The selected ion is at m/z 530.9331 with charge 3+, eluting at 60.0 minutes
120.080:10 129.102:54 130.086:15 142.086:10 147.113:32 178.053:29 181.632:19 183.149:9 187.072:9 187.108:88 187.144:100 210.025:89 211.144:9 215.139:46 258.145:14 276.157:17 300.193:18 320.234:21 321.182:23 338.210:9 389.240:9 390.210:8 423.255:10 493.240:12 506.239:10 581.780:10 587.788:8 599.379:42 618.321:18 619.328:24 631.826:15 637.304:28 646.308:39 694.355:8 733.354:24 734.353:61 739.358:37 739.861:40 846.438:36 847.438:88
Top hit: LK[+58.0055]EC[+57.0215]C[+57.0215]DKPLLEK, 75%
Marked peaks:
- 147.113: y(1)
- 276.157: y(2)
- 389.240: y(3)
- 599.379: y(5)
- 581.780: y(9)²⁺
- 646.308: y(10)²⁺
- 739.358: y(11)²⁺
- 493.240: y(11)³⁺
- 300.193: b(2)
- 129.102: y(1)-H2O
- 130.086: y(1)-NH3
- 258.145: y(2)-H2O
- 637.304: y(10)-H2O²⁺
- 142.086: b(2)-NH3²⁺
- 739.861: y(11)²⁺ isotope

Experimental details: Sample from Mus musculus. Sample conditions: material: keratinocytes; genotype: Cre-inducible TurboID-MAP3K1 transgenic. Digest: trypsin. How were the spectra acquired? On Orbitrap Eclipse, using HCD.